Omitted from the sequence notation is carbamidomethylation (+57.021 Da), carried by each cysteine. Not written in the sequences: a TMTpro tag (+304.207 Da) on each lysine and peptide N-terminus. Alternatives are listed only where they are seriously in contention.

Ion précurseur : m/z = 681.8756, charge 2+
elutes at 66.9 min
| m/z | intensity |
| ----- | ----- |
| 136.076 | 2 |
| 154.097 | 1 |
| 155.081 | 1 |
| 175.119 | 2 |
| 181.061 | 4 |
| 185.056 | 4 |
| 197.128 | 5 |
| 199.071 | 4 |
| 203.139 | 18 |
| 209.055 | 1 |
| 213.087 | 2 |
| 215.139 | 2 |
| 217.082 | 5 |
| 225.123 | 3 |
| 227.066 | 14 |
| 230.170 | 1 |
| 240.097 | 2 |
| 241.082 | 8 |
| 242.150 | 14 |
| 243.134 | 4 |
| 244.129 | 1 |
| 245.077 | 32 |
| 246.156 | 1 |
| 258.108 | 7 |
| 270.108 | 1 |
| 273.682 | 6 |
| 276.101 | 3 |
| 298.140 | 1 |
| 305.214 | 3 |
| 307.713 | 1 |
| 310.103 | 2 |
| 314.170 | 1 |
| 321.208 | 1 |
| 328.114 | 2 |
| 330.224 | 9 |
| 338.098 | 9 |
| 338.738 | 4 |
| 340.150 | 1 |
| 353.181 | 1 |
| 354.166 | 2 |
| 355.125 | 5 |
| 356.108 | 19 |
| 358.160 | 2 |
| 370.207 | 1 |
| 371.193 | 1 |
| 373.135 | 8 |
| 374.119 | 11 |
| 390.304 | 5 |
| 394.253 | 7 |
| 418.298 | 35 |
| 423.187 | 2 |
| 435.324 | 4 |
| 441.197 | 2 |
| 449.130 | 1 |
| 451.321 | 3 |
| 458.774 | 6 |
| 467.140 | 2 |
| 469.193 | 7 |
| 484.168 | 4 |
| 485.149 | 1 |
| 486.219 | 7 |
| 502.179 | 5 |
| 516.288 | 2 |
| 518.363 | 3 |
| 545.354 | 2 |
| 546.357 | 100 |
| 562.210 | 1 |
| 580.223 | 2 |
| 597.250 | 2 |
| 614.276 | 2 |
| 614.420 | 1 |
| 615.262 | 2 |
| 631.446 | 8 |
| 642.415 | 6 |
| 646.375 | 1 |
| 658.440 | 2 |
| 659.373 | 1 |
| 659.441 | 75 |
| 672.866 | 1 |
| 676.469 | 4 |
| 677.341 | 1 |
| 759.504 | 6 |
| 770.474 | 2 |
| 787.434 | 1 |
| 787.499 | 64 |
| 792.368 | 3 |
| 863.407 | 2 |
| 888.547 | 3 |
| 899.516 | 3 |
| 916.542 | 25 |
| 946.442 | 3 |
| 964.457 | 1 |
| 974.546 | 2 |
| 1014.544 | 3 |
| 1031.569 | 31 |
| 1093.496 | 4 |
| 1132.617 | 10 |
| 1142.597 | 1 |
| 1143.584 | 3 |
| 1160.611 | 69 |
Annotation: 203.139 -> y2 | 215.139 -> EL-28 internal | 217.082 -> ED-28 internal | 225.123 -> EL-18 internal | 227.066 -> ED-18 internal | 240.097 -> QE-18 internal | 242.150 -> QL internal | 243.134 -> EL internal | 245.077 -> ED internal | 258.108 -> QE internal | 305.214 -> tag ion | 314.170 -> y3-18 | 340.150 -> DEL-18 internal | 353.181 -> LQE-18 internal | 355.125 -> QED-18 internal | 356.108 -> EDE-18 internal | 358.160 -> DEL internal | 370.207 -> QLQ internal | 371.193 -> LQE internal | 373.135 -> QED internal | 374.119 -> EDE internal | 390.304 -> a1 | 418.298 -> b1 | 486.219 -> LQED internal | 502.179 -> QEDE internal | 518.363 -> a2 | 546.357 -> b2 | 631.446 -> a3 | 642.415 -> b3-17 | 659.441 -> b3 | 672.866 -> p-18^2+ | 759.504 -> a4 | 770.474 -> b4-17 | 787.499 -> b4 | 888.547 -> a5 | 899.516 -> b5-17 | 916.542 -> b5 | 1014.544 -> b6-17 | 1031.569 -> b6 | 1132.617 -> a7 | 1142.597 -> b7-18 | 1143.584 -> b7-17 | 1160.611 -> b7
Likeliest peptide: LQLQEDELA
Reliability: 99%
Molecular formula: C53[13C]7H100N12[15N]2O21
Cleavages seen: 7 of 8
Protein match: Isoform 3 of Echinoderm microtubule-associated protein-like 2 (Eml2, Q7TNG5-3)
Organism: Mus musculus
Observed mass: 1361.737 Da
Specificity: one end was not made by the enzyme
Residues whose order the peaks leave open: L8-A9

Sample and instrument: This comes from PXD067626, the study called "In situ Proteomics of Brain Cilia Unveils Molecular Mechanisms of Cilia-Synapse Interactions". The material is from Mus musculus. Conditions of this sample: extract: streptavidin-enriched biotinylated proteins; fraction: fraction 1. Protein cleavage by trypsin. The technique used to fragment the peptides was HCD.